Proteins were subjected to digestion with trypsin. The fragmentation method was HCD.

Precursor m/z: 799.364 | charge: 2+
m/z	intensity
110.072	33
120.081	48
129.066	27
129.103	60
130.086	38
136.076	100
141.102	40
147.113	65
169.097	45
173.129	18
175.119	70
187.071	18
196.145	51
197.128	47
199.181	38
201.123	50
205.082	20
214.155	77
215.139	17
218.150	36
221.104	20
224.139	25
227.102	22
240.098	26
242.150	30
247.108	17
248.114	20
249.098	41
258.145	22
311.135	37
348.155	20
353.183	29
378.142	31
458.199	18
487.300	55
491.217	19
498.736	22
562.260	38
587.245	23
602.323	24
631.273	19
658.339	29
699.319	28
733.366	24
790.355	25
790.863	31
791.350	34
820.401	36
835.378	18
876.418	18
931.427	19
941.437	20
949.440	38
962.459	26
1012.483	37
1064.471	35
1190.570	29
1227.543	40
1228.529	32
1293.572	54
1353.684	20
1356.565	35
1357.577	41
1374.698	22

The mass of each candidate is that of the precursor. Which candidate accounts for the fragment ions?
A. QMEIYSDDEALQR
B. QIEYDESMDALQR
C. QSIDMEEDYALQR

B, which is QIEYDESMDALQR. Matched b and y ions: 2 for A, 10 for B and 2 for C.

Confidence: 0.99
Fragment annotation: 175.119: y1; 487.300: y4; 602.323: y5; 733.366: y6; 820.401: y7; 949.440: y8; 1064.471: y9; 1227.543: y10; 1356.565: y11; 242.150: b2; 931.427: y8-H2O; 224.139: b2-H2O; 353.183: b3-H2O; 631.273: b5-H2O; 214.155: a2; 790.355: prec-H2O++; 136.076: immonium Y; 790.863: prec-H2O++ isotope; 1357.577: y11 isotope